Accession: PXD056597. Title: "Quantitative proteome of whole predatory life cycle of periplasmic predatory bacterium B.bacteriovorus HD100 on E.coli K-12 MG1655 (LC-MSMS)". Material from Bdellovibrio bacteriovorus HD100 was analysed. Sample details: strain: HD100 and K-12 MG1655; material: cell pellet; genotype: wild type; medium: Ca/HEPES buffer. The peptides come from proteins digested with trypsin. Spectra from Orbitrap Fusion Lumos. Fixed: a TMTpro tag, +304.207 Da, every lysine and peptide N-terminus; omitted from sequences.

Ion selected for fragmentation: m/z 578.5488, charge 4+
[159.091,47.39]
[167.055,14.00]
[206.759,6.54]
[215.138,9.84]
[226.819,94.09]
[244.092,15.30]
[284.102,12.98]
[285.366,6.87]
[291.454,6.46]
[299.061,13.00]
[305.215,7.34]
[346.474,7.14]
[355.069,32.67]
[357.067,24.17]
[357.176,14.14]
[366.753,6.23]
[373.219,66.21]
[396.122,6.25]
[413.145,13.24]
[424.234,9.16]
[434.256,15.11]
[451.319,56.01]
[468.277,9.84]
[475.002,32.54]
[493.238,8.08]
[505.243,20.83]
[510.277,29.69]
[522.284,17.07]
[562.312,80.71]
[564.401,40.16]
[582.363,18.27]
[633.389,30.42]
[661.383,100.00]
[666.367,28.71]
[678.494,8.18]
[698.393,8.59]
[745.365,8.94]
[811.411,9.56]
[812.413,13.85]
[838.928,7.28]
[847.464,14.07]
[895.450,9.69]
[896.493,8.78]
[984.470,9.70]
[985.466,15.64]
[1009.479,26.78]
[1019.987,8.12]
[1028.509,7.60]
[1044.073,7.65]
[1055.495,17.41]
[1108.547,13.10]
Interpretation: EAGVWNELVNNDGVHPTR - 0.99
Elemental formula: C94[13C]7H156N28[15N]2O32 | Calculated monoisotopic mass: 2310.1677 Da | Explained intensity: 47% | Bond coverage: 9 of 17 | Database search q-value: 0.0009 | Protein: PA14 domain-containing protein (Bd3184, Q6MIH4) | Protein positions: 182-199 | Observed mass: 2310.166 Da | Residues the ladder does not order: A2-G3, N6-L8, N10-D12, G13-V14, P16-R18
Marked peaks: 373.219 -> y3, 510.277 -> y4, 666.367 -> y6, 1009.479 -> y9, 505.243 -> y9^2, 1108.547 -> y10, 434.256 -> b1, 562.312 -> b3, 661.383 -> b4, 847.464 -> b5, 633.389 -> a4, 244.092 -> int. NE, 357.176 -> int. NEL, 159.091 -> immonium W, 305.215 -> intact tag